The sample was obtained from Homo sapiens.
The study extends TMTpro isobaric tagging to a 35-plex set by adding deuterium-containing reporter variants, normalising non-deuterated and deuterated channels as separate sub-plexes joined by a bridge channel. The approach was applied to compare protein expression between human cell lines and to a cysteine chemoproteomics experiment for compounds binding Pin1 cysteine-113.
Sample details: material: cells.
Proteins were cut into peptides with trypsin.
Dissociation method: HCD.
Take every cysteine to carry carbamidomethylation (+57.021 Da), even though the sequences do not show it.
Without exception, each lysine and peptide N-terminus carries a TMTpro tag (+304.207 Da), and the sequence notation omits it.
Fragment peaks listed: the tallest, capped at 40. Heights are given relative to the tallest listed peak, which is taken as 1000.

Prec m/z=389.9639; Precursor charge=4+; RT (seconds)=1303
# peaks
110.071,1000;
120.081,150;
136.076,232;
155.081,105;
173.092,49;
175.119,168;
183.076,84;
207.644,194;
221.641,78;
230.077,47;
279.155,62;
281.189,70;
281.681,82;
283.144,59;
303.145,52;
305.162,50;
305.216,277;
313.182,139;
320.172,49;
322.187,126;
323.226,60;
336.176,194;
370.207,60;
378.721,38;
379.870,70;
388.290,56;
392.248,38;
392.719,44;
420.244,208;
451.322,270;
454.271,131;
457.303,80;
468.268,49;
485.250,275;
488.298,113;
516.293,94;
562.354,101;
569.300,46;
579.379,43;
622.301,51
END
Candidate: DYRPVHYFR (0.99)
Chemical formula: C67[13C]7H106N18[15N]2O17; Calculated mass: 1555.8220 Da; Matched intensity: 58%; Precursor neutral mass: 1555.826 Da
Fragment matches: imm(H) (110.07) | imm(F) (120.08) | imm(Y) (136.08) | y1 (175.12) | y4-NH3 2+ (303.15) | y2-NH3 (305.16) | cleaved tag (305.22) | internal YR (320.17) | y2 (322.19) | b3 2+ (370.21) | y8 3+ (379.87) | a1 (392.25) | b1 (420.24) | b5 2+ (468.27) | y3 (485.25) | internal YRPV (516.29) | y8 2+ (569.30)